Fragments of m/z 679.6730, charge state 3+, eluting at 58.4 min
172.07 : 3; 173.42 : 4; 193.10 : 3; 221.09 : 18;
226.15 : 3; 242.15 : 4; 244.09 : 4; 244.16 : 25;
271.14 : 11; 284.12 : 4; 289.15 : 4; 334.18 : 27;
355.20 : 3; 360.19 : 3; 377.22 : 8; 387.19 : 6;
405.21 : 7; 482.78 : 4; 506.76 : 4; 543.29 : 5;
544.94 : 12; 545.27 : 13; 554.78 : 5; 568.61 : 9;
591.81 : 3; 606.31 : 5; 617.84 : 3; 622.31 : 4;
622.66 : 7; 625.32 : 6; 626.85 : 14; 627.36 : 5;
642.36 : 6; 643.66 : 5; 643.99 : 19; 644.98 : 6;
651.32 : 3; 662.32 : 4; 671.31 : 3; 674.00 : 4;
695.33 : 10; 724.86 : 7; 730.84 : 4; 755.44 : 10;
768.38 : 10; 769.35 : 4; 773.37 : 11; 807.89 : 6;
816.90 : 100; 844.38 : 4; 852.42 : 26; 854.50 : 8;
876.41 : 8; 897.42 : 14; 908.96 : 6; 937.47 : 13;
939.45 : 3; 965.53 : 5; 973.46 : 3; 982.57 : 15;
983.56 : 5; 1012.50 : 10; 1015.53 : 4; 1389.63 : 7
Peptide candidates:
1. YGLAPSHEGLPQREEEPK 0.99
Modified residues: none
Chemical formula: C89H137N25O30
Theoretical neutral mass: 2035.9963 Da
Error: +0.4 ppm
Share of listed intensity explained: 56%
Source protein: Protein RecA (recA, C0CZ21)
Species: [Clostridium] asparagiforme
Order not fixed by the main ion series: P5-S6, H7-E8, G9-L10, P11-E14, P17-K18
Peak labels: y14 2+ (816.90); b3 (334.18); y15 2+ (852.42); y2 (244.16); b2 (221.09); b16 2+ (897.42); y17 2+ (937.47); y8 (1012.50); b14 2+ (768.38); y15 3+ (568.61); a4 (377.22); y12 2+ (724.86); b4 (405.21); y16 2+ (908.96); y14-H2O 2+ (807.89); y17 3+ (625.32); y16 3+ (606.31); precursor-NH3 3+ (674.00); y8 2+ (506.76); internal PQREEE (769.35); internal GLA (242.15); y2-H2O (226.15); y10 2+ (591.81); y3-H2O (355.20); a2 (193.10)

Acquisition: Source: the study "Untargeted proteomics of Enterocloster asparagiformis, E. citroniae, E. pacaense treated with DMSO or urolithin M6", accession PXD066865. Experimental condition: material: cell lysate; treatment: vehicle (DMSO); time: 4 h. The protease used was trypsin. For these measurements the instrument was Orbitrap Fusion.